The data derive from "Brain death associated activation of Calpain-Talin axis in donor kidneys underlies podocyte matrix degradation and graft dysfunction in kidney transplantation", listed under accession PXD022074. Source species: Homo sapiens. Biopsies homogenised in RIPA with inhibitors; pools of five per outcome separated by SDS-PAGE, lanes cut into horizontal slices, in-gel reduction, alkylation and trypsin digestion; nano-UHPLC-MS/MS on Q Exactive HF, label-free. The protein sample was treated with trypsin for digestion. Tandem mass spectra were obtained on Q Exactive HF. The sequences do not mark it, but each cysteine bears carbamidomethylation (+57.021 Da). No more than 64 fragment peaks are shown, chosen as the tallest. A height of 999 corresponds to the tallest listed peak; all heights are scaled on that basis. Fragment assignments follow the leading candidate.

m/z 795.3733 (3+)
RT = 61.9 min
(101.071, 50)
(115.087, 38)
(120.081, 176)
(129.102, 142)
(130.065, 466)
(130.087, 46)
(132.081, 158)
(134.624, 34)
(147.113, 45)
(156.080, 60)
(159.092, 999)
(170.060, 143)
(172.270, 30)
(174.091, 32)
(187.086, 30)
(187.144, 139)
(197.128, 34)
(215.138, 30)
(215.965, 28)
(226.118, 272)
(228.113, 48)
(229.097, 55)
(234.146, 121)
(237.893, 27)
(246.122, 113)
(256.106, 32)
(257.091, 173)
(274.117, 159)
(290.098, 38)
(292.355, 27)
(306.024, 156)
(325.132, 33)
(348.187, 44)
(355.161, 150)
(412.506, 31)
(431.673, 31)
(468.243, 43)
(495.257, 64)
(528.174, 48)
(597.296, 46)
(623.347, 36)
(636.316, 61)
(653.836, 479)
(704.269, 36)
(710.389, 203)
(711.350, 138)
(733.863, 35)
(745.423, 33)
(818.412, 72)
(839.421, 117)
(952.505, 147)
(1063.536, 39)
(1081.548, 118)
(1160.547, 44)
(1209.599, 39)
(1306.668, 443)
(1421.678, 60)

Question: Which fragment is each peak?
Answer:
| m/z | ion |
|---|---|
| 147.113 | y_1 |
| 234.146 | y_2 |
| 348.187 | y_3 |
| 495.257 | y_4 |
| 623.347 | y_5 |
| 710.389 | y_6 |
| 839.421 | y_7 |
| 952.505 | y_8 |
| 1081.548 | y_9 |
| 1209.599 | y_10 |
| 1306.668 | y_11 |
| 653.836 | y_11^2 |
| 1421.678 | y_12 |
| 711.350 | y_12^2 |
| 818.412 | y_14^2 |
| 274.117 | b_2 |
| 129.102 | y_1-18 |
| 130.087 | y_1-17 |
| 468.243 | y_8-17^2 |
| 1063.536 | y_9-18 |
| 256.106 | b_2-18 |
| 246.122 | a_2 |
| 187.144 | internal TL-28 |
| 197.128 | internal TL-18 |
| 215.138 | internal TL |
| 226.118 | internal PQ |
| 290.098 | internal SSD |
| 355.161 | internal PQE |
| 101.071 | immonium Q |
| 120.081 | immonium F |
| 159.092 | immonium W |

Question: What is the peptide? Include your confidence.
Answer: WSSSDWTLDPQELESKFNSK
Reliability: 0.99
Also possible: none in contention